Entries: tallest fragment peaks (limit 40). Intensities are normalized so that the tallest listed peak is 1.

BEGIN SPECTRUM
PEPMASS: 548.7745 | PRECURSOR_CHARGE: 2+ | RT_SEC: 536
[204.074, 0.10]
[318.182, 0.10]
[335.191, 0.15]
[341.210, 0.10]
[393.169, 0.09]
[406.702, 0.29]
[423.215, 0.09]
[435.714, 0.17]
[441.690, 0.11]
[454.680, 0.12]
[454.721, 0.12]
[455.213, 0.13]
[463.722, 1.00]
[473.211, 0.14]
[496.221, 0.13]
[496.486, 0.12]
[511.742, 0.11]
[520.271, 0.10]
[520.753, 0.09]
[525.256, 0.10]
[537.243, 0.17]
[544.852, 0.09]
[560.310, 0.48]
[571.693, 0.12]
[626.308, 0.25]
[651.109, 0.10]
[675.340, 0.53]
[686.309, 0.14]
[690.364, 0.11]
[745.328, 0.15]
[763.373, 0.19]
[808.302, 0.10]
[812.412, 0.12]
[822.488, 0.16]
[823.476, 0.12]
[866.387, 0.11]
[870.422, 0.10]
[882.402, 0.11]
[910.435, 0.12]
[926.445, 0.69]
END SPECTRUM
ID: GIGGHDNISAR
Estimated confidence: 99%
Mods: none | Formula: C44H73N17O16 | Theoretical neutral mass: 1095.5421 Da | Species: Homo sapiens | Neutral mass: 1095.534 Da | Residues the ladder does not order: N7-R11
Fragment annotation:
- y7++, 406.702
- y9-H2O++, 454.721
- y9-NH3++, 455.213
- y9++, 463.722
- y10++, 520.271
- b6+, 537.243
- y5+, 560.310
- y6+, 675.340
- y7+, 812.412
- y9+, 926.445

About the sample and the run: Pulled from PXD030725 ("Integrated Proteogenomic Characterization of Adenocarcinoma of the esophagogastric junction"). In terms of species, the sample is from Homo sapiens. Tissue ground under liquid nitrogen, lysed, TCA precipitated, trypsin digested; phosphopeptides enriched by IMAC; nanoElute reversed-phase gradient, timsTOF Pro in PASEF mode. Experimental condition: material: esophagogastric junction tissue. The proteins underwent trypsin digestion.